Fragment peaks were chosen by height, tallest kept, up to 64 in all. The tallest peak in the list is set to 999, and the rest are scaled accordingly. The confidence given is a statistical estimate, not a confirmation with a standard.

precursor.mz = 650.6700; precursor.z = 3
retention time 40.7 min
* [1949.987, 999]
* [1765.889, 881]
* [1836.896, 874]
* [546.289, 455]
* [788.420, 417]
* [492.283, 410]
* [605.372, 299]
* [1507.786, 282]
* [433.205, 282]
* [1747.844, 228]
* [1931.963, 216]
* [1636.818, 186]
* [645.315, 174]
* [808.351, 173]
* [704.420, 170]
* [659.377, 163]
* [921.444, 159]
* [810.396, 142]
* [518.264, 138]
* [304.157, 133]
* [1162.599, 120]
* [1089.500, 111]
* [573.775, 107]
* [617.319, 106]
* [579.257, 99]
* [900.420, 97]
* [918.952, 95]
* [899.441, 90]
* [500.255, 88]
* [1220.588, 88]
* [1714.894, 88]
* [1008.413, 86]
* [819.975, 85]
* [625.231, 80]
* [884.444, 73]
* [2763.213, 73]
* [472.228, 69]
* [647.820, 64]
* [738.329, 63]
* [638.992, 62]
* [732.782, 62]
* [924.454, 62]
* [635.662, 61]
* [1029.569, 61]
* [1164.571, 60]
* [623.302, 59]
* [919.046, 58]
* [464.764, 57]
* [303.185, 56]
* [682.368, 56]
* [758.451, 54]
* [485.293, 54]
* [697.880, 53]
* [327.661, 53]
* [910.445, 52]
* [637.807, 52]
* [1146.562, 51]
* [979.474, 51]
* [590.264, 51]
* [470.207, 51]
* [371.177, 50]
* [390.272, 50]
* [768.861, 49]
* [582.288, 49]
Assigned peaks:
| m/z | ion |
|---|---|
| 304.16 | y(2) +ER |
| 433.21 | y(3) +E |
| 546.29 | y(4) +I |
| 659.38 | y(5) +I |
| 788.42 | y(6) +E |
| 1029.57 | y(8) +IQ |
| 1507.79 | y(12) |
| 1636.82 | y(13) +E |
| 1765.89 | y(14) +E |
| 1836.90 | y(15) +A |
| 918.95 | y(15)^2 |
| 808.35 | b(7) |
| 921.44 | b(8) +I |
| 1162.60 | b(10) +IQ |
| 899.44 | y(7)-NH3 |
| 810.40 | y(13)-NH3^2 |
| 1747.84 | y(14)-H2O |
| 910.45 | y(15)-NH3^2 |
| 637.81 | b(11)-NH3^2 |
| 1949.99 | parent |
Top hit: LAEENNHIIQEIIEER
Estimated confidence: 99%
Other candidates: none found
Backbone bonds with an ion: 11 of 15 | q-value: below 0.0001 | Taxon: Flavobacterium johnsoniae | Precursor neutral mass: 1948.988 Da | Order not shown by the fragments: N5-H7, I9-Q10, E15-R16

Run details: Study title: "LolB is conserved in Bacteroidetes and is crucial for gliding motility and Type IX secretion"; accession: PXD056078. This sample is of Flavobacterium johnsoniae origin. Proteins were cut into peptides with trypsin. Analysis was carried out on timsTOF Pro.